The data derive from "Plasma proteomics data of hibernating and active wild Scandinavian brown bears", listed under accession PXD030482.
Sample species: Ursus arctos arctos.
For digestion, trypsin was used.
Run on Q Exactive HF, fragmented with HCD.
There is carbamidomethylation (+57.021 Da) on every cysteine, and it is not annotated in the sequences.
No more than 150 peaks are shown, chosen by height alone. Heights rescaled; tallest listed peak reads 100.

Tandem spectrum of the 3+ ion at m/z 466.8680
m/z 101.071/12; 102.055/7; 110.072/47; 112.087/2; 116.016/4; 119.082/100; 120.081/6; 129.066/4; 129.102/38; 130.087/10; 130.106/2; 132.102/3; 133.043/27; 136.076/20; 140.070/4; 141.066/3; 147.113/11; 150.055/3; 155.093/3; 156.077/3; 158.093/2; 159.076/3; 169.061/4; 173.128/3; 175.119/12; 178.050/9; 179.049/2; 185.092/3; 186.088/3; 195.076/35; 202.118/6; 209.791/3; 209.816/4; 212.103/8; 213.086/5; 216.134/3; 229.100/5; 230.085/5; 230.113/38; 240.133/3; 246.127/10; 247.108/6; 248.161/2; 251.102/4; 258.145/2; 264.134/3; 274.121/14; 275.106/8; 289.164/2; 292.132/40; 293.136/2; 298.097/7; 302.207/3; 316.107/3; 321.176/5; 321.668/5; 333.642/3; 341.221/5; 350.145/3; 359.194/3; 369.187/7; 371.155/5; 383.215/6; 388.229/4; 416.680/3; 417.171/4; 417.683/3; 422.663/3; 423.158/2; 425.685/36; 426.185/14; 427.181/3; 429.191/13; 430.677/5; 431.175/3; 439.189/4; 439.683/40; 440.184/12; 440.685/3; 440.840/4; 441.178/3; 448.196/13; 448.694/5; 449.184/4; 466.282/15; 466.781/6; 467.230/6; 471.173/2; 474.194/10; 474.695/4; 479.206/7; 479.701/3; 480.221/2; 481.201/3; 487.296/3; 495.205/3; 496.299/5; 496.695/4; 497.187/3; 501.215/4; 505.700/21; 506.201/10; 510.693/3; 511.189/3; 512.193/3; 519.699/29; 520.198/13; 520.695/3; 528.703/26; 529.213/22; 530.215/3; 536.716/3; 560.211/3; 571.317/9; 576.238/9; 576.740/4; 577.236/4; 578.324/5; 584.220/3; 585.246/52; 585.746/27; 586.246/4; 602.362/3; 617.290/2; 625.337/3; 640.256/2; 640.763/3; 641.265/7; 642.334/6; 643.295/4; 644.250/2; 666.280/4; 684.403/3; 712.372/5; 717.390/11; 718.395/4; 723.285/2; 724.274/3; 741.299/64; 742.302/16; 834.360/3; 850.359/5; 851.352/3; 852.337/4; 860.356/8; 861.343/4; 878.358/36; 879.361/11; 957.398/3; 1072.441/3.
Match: TQPDRCPDHCL (prob. 99%)
Modified residues: only the fixed ones
Molecular formula: C55H87N19O20S2
Explained intensity: 32%
Measured neutral mass: 1397.582 Da
Interpreted peaks:
| m/z | ion |
|---|---|
| 132.10 | y1 |
| 292.13 | y2 |
| 429.19 | y3 |
| 641.27 | y5 |
| 957.40 | y7 |
| 479.21 | y7^2 |
| 1072.44 | y8 |
| 536.72 | y8^2 |
| 585.25 | y9^2 |
| 230.11 | b2 |
| 274.12 | y2-H2O |
| 576.24 | y9-H2O^2 |
| 640.76 | y10-NH3^2 |
| 212.10 | b2-H2O |
| 213.09 | b2-NH3 |
| 741.30 | b6-NH3 |
| 371.16 | b6-NH3^2 |
| 202.12 | a2 |
| 350.15 | int PDH |
| 369.19 | int PDR |
| 101.07 | imm. Q |
| 110.07 | imm. H |
| 112.09 | imm. R-NH3 |
| 133.04 | imm. C(cam) |
| 293.14 | y2+i |
| 576.74 | y9-H2O^2+i |
| 585.75 | y9^2+i |
| 586.25 | y9^2+2i |
| 742.30 | b6-NH3+i |